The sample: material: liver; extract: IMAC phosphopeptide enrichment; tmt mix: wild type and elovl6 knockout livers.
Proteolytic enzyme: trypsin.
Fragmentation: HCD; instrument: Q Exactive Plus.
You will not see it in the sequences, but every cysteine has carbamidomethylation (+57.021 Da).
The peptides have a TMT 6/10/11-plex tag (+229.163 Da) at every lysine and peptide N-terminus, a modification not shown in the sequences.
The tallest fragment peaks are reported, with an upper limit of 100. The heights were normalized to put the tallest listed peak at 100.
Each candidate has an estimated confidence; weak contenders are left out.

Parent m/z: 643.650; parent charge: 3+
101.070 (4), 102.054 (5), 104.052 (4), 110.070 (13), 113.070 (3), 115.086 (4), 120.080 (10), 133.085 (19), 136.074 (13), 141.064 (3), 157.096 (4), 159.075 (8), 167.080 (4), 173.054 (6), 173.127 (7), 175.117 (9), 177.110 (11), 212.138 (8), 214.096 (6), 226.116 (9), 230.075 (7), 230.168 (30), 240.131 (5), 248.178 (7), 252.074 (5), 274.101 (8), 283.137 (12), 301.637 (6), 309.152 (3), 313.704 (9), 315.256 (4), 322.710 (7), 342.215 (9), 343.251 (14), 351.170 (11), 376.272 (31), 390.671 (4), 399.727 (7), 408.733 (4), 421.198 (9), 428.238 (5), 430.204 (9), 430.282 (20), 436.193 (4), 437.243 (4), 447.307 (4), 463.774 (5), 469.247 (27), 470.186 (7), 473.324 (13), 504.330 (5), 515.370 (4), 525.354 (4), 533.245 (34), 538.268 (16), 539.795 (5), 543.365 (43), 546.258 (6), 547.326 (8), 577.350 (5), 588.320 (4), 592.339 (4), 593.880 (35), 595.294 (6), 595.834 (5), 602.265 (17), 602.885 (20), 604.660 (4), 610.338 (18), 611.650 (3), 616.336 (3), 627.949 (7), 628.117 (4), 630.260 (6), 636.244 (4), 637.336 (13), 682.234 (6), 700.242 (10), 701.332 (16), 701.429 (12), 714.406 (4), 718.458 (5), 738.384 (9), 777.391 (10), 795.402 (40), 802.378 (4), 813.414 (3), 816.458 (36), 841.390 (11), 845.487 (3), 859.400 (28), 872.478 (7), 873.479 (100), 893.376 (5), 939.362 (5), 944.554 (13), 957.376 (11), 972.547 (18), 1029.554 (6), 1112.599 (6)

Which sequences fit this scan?
LSLTGDGVGTVS[Phospho]PNM[Oxidation]R, probability 0.99

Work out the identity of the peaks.
104.052 → immonium M
141.064 → int TG-H2O
157.096 → int GV
159.075 → int TG
173.054 → int GD
175.117 → y1
230.075 → int GDG
230.168 → cleaved tag
274.101 → int TGD
301.637 → y5-H3PO4 2+
315.256 → a1
343.251 → b1
351.170 → y6-H3PO4 2+
430.204 → y8-H3PO4 2+
430.282 → b2
436.193 → y3
469.247 → y4-CH4SO
470.186 → y8-H2O 2+
515.370 → a3
525.354 → b3-H2O
533.245 → y4
543.365 → b3
602.265 → y5-H3PO4
636.244 → y5-CH4SO
682.234 → y5-H2O
700.242 → y5
701.332 → y6-H3PO4
701.429 → b5
802.378 → y7-H3PO4
816.458 → b6
845.487 → a7
859.400 → y8-H3PO4
873.479 → b7
893.376 → y8-CH4SO
939.362 → y8-H2O
944.554 → a8
957.376 → y8
972.547 → b8
1112.599 → b10-H2O

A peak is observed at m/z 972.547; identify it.
The ion b8 accounts for m/z 972.547: the first 8 residues (LSLTGDGV), charge 1+.

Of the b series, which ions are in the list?
b1, b2, b3, b5, b6, b7 and b8.

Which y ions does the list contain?
y1, y3, y4, y5 and y8.

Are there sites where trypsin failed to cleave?
Missed sites: 0.